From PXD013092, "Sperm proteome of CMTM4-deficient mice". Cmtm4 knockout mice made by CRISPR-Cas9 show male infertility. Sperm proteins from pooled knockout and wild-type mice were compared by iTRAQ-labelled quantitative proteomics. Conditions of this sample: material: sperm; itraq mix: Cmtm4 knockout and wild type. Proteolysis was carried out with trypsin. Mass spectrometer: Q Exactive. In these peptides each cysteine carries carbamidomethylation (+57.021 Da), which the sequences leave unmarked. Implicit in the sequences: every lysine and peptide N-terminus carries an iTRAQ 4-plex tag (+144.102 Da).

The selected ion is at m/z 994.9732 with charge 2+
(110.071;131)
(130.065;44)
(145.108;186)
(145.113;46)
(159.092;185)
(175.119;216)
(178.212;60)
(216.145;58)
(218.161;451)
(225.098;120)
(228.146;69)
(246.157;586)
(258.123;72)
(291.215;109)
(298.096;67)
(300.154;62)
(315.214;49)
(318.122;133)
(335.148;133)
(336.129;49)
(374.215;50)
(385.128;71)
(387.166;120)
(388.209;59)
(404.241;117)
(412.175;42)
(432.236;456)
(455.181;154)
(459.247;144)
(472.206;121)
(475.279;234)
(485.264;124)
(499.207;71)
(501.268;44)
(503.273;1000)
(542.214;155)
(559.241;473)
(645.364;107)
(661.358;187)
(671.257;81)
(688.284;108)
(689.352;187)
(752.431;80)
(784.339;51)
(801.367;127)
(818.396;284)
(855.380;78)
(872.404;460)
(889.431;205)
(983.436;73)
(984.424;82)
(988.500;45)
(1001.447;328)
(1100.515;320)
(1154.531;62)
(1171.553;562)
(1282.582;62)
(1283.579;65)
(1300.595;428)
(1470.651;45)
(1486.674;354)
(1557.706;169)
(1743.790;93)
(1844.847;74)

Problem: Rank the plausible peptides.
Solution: TWAWEAVEALESHCR
Est. probability: 99%

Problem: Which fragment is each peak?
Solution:
110.071: imm(H)
145.108: intact tag
159.092: imm(W)
175.119: y1
218.161: a1
225.098: SH internal
246.157: b1
258.123: WA internal
298.096: HC internal
300.154: EAV internal
318.122: y2-NH3
335.148: y2
385.128: SHC internal
387.166: AWE internal
404.241: a2
432.236: b2
455.181: y3-NH3
472.206: y3
475.279: a3
485.264: b3-H2O
503.273: b3
542.214: y4-NH3
559.241: y4
661.358: a4
671.257: y5-NH3
688.284: y5
689.352: b4
784.339: y6-NH3
801.367: y6
818.396: b5
855.380: y7-NH3
872.404: y7
889.431: b6
983.436: y8-H2O
984.424: y8-NH3
988.500: b7
1001.447: y8
1100.515: y9
1154.531: y10-NH3
1171.553: y10
1282.582: y11-H2O
1283.579: y11-NH3
1300.595: y11
1486.674: y12
1557.706: y13
1743.790: y14

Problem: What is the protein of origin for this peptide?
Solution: Mannosyl-oligosaccharide 1,2-alpha-mannosidase IA (Man1a1, P45700), residues 568 to 582 (shared; other genes: 1).